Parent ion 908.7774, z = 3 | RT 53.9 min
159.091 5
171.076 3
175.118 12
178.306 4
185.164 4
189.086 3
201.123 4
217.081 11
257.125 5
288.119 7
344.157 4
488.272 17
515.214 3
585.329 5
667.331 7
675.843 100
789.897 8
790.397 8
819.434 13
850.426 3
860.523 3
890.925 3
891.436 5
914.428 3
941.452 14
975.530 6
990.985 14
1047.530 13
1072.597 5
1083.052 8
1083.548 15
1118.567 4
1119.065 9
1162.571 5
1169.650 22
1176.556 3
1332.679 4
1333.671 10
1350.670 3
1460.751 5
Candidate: TDANSAALVTSDIDPYDRPFLTGER, 0.99
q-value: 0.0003; Measured neutral mass: 2723.310 Da
Fragment ions:
675.843	y11 2+
488.272	y8 2+
1083.548	y19 2+ M+1
941.452	y16 2+
990.985	y17 2+
819.434	y7
1047.530	y18 2+
175.118	y1
217.081	b2
1119.065	y20 2+ M+1
790.397	y13 2+ M+1
789.897	y13 2+
1083.052	y19 2+
667.331	y11-NH3 2+
288.119	b3
975.530	y8
1332.679	y11-H2O
201.123	int(VT)
344.157	y3-NH3
1118.567	y20 2+
189.086	a2
1350.670	y11
890.925	y15 2+

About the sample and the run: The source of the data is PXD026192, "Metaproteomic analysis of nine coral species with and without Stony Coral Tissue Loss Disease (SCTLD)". Sample conditions: organism: Dichocoenia stokesii; material: coral nubbin (tissue with skeleton). Proteins were digested with trypsin. Spectra were acquired on Orbitrap Fusion Lumos.